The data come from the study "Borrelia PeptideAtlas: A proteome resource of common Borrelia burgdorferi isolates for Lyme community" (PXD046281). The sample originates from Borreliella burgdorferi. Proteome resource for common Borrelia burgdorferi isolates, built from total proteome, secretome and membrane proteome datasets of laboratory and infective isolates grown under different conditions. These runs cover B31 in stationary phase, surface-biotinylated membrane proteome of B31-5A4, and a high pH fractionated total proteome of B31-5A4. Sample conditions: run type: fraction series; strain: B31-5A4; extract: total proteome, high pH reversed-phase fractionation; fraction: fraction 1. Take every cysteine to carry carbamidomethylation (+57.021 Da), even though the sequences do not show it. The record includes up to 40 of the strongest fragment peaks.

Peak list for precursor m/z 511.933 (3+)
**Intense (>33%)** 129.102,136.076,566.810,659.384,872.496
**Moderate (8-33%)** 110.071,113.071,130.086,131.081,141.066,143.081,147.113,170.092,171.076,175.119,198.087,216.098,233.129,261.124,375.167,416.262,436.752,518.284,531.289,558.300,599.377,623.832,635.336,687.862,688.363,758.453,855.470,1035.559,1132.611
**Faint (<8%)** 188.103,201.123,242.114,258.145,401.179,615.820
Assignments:
129.10,y1-H2O
130.09,y1-NH3
136.08,Imm-Y
147.11,y1
233.13,PY-CO internal
261.12,PY internal
375.17,PYN internal
436.75,y7++
518.28,y8++
558.30,y9-NH3++
566.81,y9++
758.45,y6
855.47,y7-NH3
872.50,y7
1035.56,y8
1132.61,y9
Putative peptide: KSGEPYNILNRN(+0.98)K 60%; KSGEPYNILN(+0.98)RNK 25%
The site of the modification is ambiguous.
Measured neutral mass: 1532.777 Da